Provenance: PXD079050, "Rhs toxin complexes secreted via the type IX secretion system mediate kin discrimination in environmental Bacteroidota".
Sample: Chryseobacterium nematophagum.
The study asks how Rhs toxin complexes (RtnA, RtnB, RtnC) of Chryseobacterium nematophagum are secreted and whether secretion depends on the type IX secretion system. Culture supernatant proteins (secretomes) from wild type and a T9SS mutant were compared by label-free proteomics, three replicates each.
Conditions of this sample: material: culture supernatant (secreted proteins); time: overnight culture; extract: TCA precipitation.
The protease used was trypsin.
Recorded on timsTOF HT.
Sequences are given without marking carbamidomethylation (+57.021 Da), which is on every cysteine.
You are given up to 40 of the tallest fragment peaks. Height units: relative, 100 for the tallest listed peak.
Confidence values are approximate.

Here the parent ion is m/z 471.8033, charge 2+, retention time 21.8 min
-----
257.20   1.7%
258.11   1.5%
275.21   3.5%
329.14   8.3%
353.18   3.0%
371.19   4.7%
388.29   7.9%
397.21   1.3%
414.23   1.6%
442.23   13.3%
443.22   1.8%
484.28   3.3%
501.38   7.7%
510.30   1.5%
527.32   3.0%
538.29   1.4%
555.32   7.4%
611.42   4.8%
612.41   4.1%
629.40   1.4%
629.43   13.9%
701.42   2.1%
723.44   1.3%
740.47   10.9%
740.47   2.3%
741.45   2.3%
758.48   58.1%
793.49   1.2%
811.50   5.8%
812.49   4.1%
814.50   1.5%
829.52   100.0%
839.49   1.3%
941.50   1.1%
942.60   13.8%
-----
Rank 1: IAEQIIKK
Probability: 0.99
Molecular formula: C43H79N11O12
Calculated mass: 941.5910 Da
Precursor error: +1.1 ppm
Intensity explained: 93%
Backbone bonds with an ion: 6 of 7
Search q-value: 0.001
Observed mass: 941.592 Da
Fragment matches:
829.52,y7
758.48,y6
629.43,y5
942.60,precursor
442.23,b4
740.47,y6-H2O
329.14,int(AEQ)
388.29,y3
501.38,y4
555.32,b5
811.50,y7-H2O
371.19,int(EQI)
812.49,y7-NH3
612.41,y5-NH3
275.21,y2
484.28,int(EQII)
353.18,int(EQI-H2O)
527.32,a5
741.45,y6-NH3
257.20,y2-H2O
414.23,a4
258.11,int(EQ)
538.29,b5-NH3